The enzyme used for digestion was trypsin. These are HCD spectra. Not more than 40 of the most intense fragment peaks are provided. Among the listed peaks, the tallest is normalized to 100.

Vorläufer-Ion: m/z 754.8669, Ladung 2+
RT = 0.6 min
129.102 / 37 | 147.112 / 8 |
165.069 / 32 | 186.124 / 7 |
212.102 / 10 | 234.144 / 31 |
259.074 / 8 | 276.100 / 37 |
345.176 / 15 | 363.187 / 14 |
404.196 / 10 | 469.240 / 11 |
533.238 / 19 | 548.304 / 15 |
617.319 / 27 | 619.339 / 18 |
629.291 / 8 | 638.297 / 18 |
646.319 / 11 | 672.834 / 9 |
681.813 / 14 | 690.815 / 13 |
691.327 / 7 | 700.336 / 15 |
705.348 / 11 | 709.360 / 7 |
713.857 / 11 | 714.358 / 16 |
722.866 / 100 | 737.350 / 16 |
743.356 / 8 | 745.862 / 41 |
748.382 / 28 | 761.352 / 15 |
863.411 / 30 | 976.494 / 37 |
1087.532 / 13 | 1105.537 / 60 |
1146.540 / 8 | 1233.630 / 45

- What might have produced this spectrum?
  M(ox)QKEIDEAGKESK (high, 99%)

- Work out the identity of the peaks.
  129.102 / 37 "y_1-H2O" | 147.112 / 8 "y_1" |
165.069 / 32 "n/a" | 186.124 / 7 "GK internal" |
212.102 / 10 "b_2-CH4SO" | 234.144 / 31 "y_2" |
259.074 / 8 "b_2-NH3" | 276.100 / 37 "b_2" |
345.176 / 15 "y_3-H2O" | 363.187 / 14 "y_3" |
404.196 / 10 "b_3" | 469.240 / 11 "b_4-CH4SO" |
533.238 / 19 "b_4" | 548.304 / 15 "y_5" |
617.319 / 27 "y_11^2" | 619.339 / 18 "y_6" |
629.291 / 8 "b_5-NH3" | 638.297 / 18 "b_11^2" |
646.319 / 11 "b_5" | 672.834 / 9 "y_12-NH3^2" |
681.813 / 14 "b_12^2" | 690.815 / 13 "n/a" |
691.327 / 7 "n/a" | 700.336 / 15 "n/a" |
705.348 / 11 "n/a" | 709.360 / 7 "n/a" |
713.857 / 11 "n/a" | 714.358 / 16 "n/a" |
722.866 / 100 "p-CH4SO^2" | 737.350 / 16 "n/a" |
743.356 / 8 "n/a" | 745.862 / 41 "p-H2O^2" |
748.382 / 28 "y_7" | 761.352 / 15 "b_6" |
863.411 / 30 "y_8" | 976.494 / 37 "y_9" |
1087.532 / 13 "y_10-H2O" | 1105.537 / 60 "y_10" |
1146.540 / 8 "b_10" | 1233.630 / 45 "y_11"

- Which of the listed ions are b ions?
  b2, b3, b4, b5, b6, b10, b11 and b12.